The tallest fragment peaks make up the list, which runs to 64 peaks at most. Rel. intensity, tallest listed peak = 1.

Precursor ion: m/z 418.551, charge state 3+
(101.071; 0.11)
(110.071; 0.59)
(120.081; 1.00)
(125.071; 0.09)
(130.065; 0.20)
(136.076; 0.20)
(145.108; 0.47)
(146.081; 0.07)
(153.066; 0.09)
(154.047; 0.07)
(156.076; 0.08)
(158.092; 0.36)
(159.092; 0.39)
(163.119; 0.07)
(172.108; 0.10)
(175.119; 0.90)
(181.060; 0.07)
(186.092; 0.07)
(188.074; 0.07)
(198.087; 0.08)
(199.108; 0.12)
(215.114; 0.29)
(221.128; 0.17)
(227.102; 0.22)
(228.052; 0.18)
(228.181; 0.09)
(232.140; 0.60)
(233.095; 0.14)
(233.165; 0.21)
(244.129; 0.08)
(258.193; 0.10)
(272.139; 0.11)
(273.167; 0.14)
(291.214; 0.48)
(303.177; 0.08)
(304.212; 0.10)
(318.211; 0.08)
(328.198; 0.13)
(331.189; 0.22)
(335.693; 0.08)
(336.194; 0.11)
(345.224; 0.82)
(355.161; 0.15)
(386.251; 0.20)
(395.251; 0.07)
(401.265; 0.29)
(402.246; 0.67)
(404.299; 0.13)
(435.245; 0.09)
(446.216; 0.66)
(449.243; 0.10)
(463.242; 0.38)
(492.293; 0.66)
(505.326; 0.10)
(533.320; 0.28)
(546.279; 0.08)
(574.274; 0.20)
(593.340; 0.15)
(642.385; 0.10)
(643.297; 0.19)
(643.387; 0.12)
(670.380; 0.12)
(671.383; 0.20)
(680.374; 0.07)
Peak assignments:
ion	m/z
y1 +R	175.119
y2 +G	232.140
y3 +I	345.224
y4 +F	492.293
y5 +T	593.340
y6 +S	680.374
b1 +[iTRAQ4plex]-W	331.189
b2 +D	446.216
b3 +Q	574.274
y1-NH3	158.092
y2-NH3	215.114
y3-NH3	328.198
b4-H2O	643.297
a3	546.279
internal-STFI	449.243
Q immonium	101.071
F immonium	120.081
W immonium	159.092
tag ion	145.108
Possible identities:
#1 [iTRAQ4plex]-WDQSTFIGR: 50%
#2 [iTRAQ4plex]-WDQSTFLGR: 50%

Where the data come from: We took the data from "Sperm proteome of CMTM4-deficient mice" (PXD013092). Sample species: Mus musculus. The sample: material: sperm; itraq mix: Cmtm4 knockout and wild type. For digestion, trypsin was used. Mass spectrometer: Q Exactive.